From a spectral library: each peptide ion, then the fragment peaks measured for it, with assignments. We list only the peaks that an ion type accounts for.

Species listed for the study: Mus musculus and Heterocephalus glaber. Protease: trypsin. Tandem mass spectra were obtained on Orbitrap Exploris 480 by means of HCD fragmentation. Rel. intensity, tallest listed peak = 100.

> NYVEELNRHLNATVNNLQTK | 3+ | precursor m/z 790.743
110.071	12	immonium H
129.103	9	y1-H2O
130.086	3	y1-NH3
136.076	27	immonium Y
147.113	8	y1
229.119	5	internal VE
248.160	18	y2
250.119	100	a2
278.114	49	b2
358.210	7	y3-H2O
359.192	13	y6^2
376.218	12	y3
377.181	27	b3
489.304	8	y4
578.280	10	b9^2
603.347	8	y5
634.821	7	b10^2
683.338	5	b11-NH3^2
691.845	6	b11^2
698.372	5	y18^3
717.390	15	y6
727.364	7	b12^2
752.730	6	y19^3
754.909	5	y13^2
768.886	9	b13-H2O^2
777.889	6	b13^2
785.072	10	p-NH3^3
811.940	10	y14^2
816.463	11	y7
818.419	5	b14-H2O^2
859.470	6	y15-H2O^2
859.955	7	y15-NH3^2
868.483	13	y15^2
875.435	5	b15-H2O^2
884.443	9	b15^2
917.509	14	y8
923.988	6	y16-H2O^2
924.490	10	y16-NH3^2
932.995	23	y16^2
941.466	14	b16^2
988.538	20	y9
997.526	45	y17^2
1018.493	9	b8
1038.069	6	y18-H2O^2
1038.554	17	y18-NH3^2
1047.065	41	y18^2
1085.547	4	y10-NH3
1102.591	20	y10
1155.558	8	b9
Confidence in the match: 99%

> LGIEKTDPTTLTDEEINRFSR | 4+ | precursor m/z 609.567
143.118	15	a2
171.113	20	b2
175.119	5	y1
187.144	11	internal TL-CO
215.139	5	internal TL
240.134	13	internal EK-H2O
258.145	6	internal EK
284.199	4	b3
300.156	5	internal GIE
345.178	3	internal KTD
396.727	7	y6^2
413.239	4	b4
427.738	3	b8^2
461.249	11	y7^2
474.222	7	internal EKTD
516.769	5	y8-H2O^2
525.771	49	y8^2
583.284	34	y9^2
624.806	4	y10-H2O^2
633.808	100	y10^2
642.385	3	b6
662.337	8	y5-NH3
690.350	56	y11^2
731.873	6	y12-H2O^2
739.394	6	b7-H2O
740.872	65	y12^2
757.408	23	b7
782.388	4	y13-H2O^2
791.399	14	y13^2
830.924	15	y14-H2O^2
839.925	54	y14^2
897.436	10	y15^2
897.940	13	y15^2+i
937.495	4	b9-H2O
938.958	12	y16-H2O^2
947.961	23	y16^2
955.502	4	b9
1011.998	5	y17^2
1050.520	4	y8
1056.552	5	b10
1076.536	5	y18^2
1148.527	4	y9-NH3
1249.588	5	y10-NH3
Confidence in the match: 99%